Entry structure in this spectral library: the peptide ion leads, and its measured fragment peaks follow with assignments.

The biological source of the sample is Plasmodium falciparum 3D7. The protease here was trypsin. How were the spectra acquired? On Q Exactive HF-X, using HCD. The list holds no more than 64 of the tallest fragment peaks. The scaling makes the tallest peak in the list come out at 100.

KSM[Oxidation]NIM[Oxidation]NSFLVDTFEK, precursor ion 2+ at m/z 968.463
    {136.076, 23.4}
    {147.113, 47.4} [y1+]
    {149.081, 82.0}
    {159.092, 25.7}
    {167.092, 16.6}
    {187.096, 24.5}
    {205.108, 48.0}
    {223.118, 49.4}
    {258.146, 28.0} [y2-H2O+]
    {276.156, 22.1} [y2+]
    {279.144, 28.1}
    {297.156, 27.8}
    {300.297, 14.2}
    {300.338, 17.0}
    {310.176, 20.0}
    {315.167, 30.7}
    {319.197, 16.7}
    {353.181, 14.2}
    {408.116, 24.8}
    {411.223, 18.1}
    {423.224, 17.1} [y3+]
    {427.219, 18.3}
    {434.228, 16.1}
    {479.153, 36.6}
    {501.255, 11.4}
    {512.275, 30.4}
    {524.270, 42.1} [y4+]
    {549.254, 13.3}
    {562.303, 13.9} [a5+]
    {590.302, 12.6} [b5+]
    {611.337, 13.2}
    {639.300, 44.8} [y5+]
    {640.296, 7.2}
    {712.311, 16.3}
    {738.367, 21.7} [y6+]
    {759.379, 8.5}
    {779.434, 72.9}
    {813.365, 37.6}
    {851.452, 13.7} [y7+]
    {880.482, 26.7}
    {881.472, 17.1}
    {896.470, 7.2}
    {936.468, 100.0} [parent-CH4SO++]
    {999.439, 39.5}
    {1021.464, 8.9}
    {1085.504, 12.9}
    {1091.522, 23.6}
    {1120.523, 11.0}
    {1122.580, 11.2}
    {1153.557, 9.2}
    {1176.586, 11.9}
    {1198.554, 16.1} [b10+]
    {1199.579, 17.8} [y10+]
    {1209.632, 14.0}
    {1233.617, 13.1}
    {1280.646, 17.8}
    {1282.631, 28.4} [y11-CH4SO+]
    {1300.516, 10.2}
    {1346.622, 17.0} [y11+]
    {1348.648, 15.9} [b12-CH4SO+]
    {1380.625, 10.5}
    {1395.679, 10.9}
    {1412.646, 8.8} [b12+]
    {1449.697, 8.4} [b13-CH4SO+]
P(correct): 0.99

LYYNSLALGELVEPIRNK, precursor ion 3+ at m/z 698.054
    {147.113, 32.5} [y1+]
    {149.081, 33.2}
    {159.077, 28.1} [internal-GE-CO]
    {159.092, 39.9}
    {171.114, 33.6} [internal-LG]
    {187.072, 25.0} [internal-GE]
    {200.139, 22.6}
    {201.124, 21.6} [internal-SL]
    {221.129, 42.8}
    {249.124, 24.4}
    {249.160, 100.0} [a2+]
    {277.156, 31.7} [b2+]
    {301.189, 26.0}
    {315.170, 12.6}
    {318.175, 9.1}
    {332.165, 12.0}
    {334.997, 9.9}
    {386.200, 12.2}
    {416.216, 10.9}
    {627.397, 46.7} [y5+]
    {655.418, 19.5}
    {681.325, 27.6}
    {756.442, 45.2} [y6+]
    {779.430, 27.0}
    {855.503, 19.3} [y7+]
    {880.470, 21.2}
    {908.524, 13.7}
    {908.994, 15.2}
    {968.599, 16.8} [y8+]
    {1056.535, 13.8}
    {1057.521, 11.9}
    {1097.611, 13.7} [y9+]
    {1154.663, 42.4} [y10+]
    {1267.726, 18.5} [y11+]
    {1338.762, 13.6} [y12+]
P(correct): 0.99

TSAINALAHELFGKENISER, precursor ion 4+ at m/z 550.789
    {157.134, 10.5}
    {161.092, 10.9} [a2+]
    {171.077, 8.1} [b2-H2O+]
    {175.119, 4.4} [y1+]
    {185.129, 3.5}
    {189.088, 6.1} [b2+]
    {228.135, 3.4}
    {242.114, 7.8} [b3-H2O+]
    {246.040, 4.1}
    {248.035, 21.9}
    {267.109, 2.9}
    {299.173, 5.8} [internal-AIN]
    {338.146, 2.2} [internal-AHE]
    {360.088, 4.1}
    {370.210, 2.6} [internal-AINA]
    {376.081, 4.1}
    {391.105, 1.3}
    {391.193, 4.8} [y3+]
    {420.108, 11.9}
    {421.117, 4.5}
    {462.140, 10.9}
    {464.135, 64.4}
    {477.162, 3.8}
    {479.158, 28.2}
    {507.174, 14.7}
    {508.165, 13.1}
    {509.169, 100.0}
    {610.318, 1.4}
    {618.324, 5.5} [y5+]
    {636.313, 2.1}
    {661.344, 3.1} [y11++]
    {666.396, 1.9}
    {729.872, 6.0} [y12++]
    {747.367, 6.9} [y6+]
    {765.383, 5.4} [y13++]
    {765.892, 5.9}
    {821.933, 4.8} [y14++]
    {857.452, 4.7} [y15++]
    {905.962, 1.8} [y16-NH3++]
    {914.471, 8.2} [y16++]
    {932.481, 6.1} [y8+]
    {1079.555, 4.8} [y9+]
    {1192.632, 4.6} [y10+]
    {1321.676, 3.2} [y11+]
    {1458.740, 1.3} [y12+]
P(correct): 0.99

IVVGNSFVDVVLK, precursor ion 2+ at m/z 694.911
    {120.081, 19.5} [immonium F]
    {129.103, 24.0} [y1-H2O+]
    {131.071, 15.5}
    {136.076, 12.4}
    {147.113, 19.2} [y1+]
    {185.165, 100.0} [a2+]
    {201.125, 5.9}
    {211.144, 7.5}
    {213.160, 75.7} [b2+]
    {256.166, 30.3} [internal-VVG]
    {260.198, 7.8} [y2+]
    {300.297, 5.2}
    {312.230, 6.1} [b3+]
    {341.252, 3.1}
    {359.266, 8.3} [y3+]
    {369.251, 5.1} [b4+]
    {372.615, 3.0}
    {451.385, 2.6}
    {458.335, 8.0} [y4+]
    {475.284, 3.1}
    {510.794, 3.7} [y9++]
    {573.362, 8.6} [y5+]
    {622.357, 3.4}
    {642.364, 3.9}
    {672.432, 6.8} [y6+]
    {702.309, 5.6}
    {707.443, 3.3}
    {719.337, 4.5}
    {801.379, 3.8}
    {818.398, 4.5}
    {819.499, 8.2} [y7+]
    {822.466, 3.6}
    {853.467, 4.4}
    {906.526, 9.8} [y8+]
    {907.542, 5.2}
    {1020.579, 36.3} [y9+]
    {1077.595, 27.6} [y10+]
    {1079.615, 5.5}
    {1176.672, 26.3} [y11+]
    {1177.657, 17.0}
P(correct): 0.99